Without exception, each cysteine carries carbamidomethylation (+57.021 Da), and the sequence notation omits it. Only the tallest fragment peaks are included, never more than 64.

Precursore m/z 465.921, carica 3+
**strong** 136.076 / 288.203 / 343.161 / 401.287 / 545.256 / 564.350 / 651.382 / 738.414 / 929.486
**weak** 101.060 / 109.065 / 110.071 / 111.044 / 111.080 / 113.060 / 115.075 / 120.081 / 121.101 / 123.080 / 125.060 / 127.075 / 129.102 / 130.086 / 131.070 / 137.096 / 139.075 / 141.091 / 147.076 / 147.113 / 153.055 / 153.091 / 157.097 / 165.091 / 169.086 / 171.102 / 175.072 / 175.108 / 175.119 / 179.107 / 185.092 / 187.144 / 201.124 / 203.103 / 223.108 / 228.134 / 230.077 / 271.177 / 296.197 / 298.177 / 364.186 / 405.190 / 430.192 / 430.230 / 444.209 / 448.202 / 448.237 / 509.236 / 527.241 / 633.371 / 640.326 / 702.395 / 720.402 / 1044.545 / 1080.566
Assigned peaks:
175.119: y1 +R
288.203: y2 +L
401.287: y3 +L
564.350: y4 +Y
651.382: y5 +S
738.414: y6 +S
1080.566: y9 +NDL
203.103: b2 +TT
430.230: b4 +IN
545.256: b5 +D
271.177: y2-NH3
633.371: y5-H2O
720.402: y6-H2O
185.092: b2-H2O
298.177: b3-H2O
527.241: b5-H2O
640.326: b6-H2O
175.108: a2
147.076: internal SS-CO
175.072: internal SS
201.124: internal LS
228.134: internal IN
230.077: internal ND
343.161: internal IND
364.186: internal SYL
430.192: internal NDLS
444.209: internal TIND
136.076: Y immonium
Proposed sequence: TTINDLSSYLLR
Est. probability: 99%
Modified residues: none; Molecular formula: C61H102N16O21; Theoretical neutral mass: 1394.7405 Da; Bond coverage: 10 of 11; Order not shown by the fragments: none

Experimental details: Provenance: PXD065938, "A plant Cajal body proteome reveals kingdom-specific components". The sample was prepared from Nicotiana benthamiana. Sample details: material: leaf nuclear fractions and isolated Cajal bodies; extract: fluorescence-activated sorted nuclei and particles, crosslink reversed; method: label-free, Orbitrap Exploris 480, top20 HCD; pooled peak list. The sample was digested using trypsin. Fragments with a clear isotope pattern were recalculated as singly charged ions.